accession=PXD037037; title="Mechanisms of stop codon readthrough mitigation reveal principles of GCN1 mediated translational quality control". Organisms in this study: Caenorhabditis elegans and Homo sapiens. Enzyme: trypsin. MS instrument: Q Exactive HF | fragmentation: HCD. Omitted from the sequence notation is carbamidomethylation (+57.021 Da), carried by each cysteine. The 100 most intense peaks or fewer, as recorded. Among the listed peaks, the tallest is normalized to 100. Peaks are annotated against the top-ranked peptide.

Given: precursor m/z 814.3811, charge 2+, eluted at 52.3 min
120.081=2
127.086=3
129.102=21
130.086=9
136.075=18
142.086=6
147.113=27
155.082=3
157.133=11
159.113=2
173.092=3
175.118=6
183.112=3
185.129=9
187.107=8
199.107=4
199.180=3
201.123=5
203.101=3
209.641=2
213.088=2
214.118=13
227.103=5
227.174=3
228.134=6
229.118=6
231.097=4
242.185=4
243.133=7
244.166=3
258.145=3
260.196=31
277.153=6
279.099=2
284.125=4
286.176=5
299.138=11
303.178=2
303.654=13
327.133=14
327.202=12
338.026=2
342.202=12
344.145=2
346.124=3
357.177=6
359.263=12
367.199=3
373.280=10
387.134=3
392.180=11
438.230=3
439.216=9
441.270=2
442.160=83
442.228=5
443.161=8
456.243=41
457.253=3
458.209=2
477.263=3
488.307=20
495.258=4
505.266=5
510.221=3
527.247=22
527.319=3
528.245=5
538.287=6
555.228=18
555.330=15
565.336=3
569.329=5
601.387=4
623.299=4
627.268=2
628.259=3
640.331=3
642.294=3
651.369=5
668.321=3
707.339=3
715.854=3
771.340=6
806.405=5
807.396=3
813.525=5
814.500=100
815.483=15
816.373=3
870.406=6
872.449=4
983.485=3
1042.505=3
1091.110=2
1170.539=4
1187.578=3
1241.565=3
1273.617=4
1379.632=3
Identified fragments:
147.113,y1+ +K
367.199,y3+ +GY
495.258,y4+ +Q
642.294,y5+ +M(+15.99)
771.340,y6+ +E
870.406,y7+ +V
983.485,y8+ +L
185.129,b2+ +IA
286.176,b3+ +T
129.102,y1-H2O+
130.086,y1-NH3+
707.339,y6-CH4SO+
806.405,y7-CH4SO+
1379.632,y12-CH4SO+
627.268,b6-H2O+
157.133,a2+
136.075,imm. Y
Ranked matches: {"IATEDDLVEM(+15.99)QGYK": "90%"}
Bond coverage: 9 of 13
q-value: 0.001
Taxon: Homo sapiens
Precursor neutral mass: 1626.748 Da